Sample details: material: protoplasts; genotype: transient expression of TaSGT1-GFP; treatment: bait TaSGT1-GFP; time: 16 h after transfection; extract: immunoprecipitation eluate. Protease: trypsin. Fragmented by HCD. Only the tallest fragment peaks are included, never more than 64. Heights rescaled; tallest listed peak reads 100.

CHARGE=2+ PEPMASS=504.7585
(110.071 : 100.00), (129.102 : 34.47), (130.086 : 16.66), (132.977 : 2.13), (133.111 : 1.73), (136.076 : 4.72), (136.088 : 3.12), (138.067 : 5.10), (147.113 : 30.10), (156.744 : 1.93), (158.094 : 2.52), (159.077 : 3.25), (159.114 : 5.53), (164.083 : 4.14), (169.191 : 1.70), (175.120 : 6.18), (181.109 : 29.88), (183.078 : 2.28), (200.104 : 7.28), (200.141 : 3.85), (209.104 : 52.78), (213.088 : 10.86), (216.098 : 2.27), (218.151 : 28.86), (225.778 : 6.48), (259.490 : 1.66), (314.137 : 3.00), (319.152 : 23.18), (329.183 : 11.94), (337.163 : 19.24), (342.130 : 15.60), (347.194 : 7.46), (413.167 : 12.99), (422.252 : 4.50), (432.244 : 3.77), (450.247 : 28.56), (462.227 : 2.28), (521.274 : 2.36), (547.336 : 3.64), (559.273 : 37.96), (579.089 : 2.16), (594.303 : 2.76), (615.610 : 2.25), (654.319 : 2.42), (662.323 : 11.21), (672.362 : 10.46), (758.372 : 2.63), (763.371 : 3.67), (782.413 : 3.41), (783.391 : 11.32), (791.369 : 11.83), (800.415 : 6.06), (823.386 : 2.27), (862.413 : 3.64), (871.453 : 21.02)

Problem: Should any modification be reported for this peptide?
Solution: None to report.

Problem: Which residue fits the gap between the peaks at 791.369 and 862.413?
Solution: Subtraction gives 71.044, which matches the residue mass of alanine (A) (71.037).

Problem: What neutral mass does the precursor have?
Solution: Take the m/z, subtract 1.00728, multiply what remains by 2, and you get 1007.502 Da.

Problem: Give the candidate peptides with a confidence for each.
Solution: HAQLPDEAK, probability 0.99

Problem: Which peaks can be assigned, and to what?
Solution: 110.071 = immonium H, 129.102 = y1-H2O+, 130.086 = y1-NH3+, 147.113 = y1+, 181.109 = a2+, 200.104 = int. AQ, 200.141 = y2-H2O+, 209.104 = b2+, 213.088 = int. PD, 218.151 = y2+, 319.152 = b3-H2O+, 329.183 = y3-H2O+, 337.163 = b3+, 342.130 = int. PDE, 347.194 = y3+, 413.167 = int. PDEA, 422.252 = a4+, 450.247 = b4+, 559.273 = y5+, 662.323 = b6+, 672.362 = y6+, 763.371 = a7+, 782.413 = y7-H2O+, 783.391 = y7-NH3+, 791.369 = b7+, 800.415 = y7+, 862.413 = b8+, 871.453 = y8+

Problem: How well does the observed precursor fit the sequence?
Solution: Theoretical m/z = 504.7591, thus error = -1.2 ppm.

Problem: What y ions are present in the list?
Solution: y1, y2, y3, y5, y6, y7 and y8.

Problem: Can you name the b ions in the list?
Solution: b2, b3, b4, b6, b7 and b8.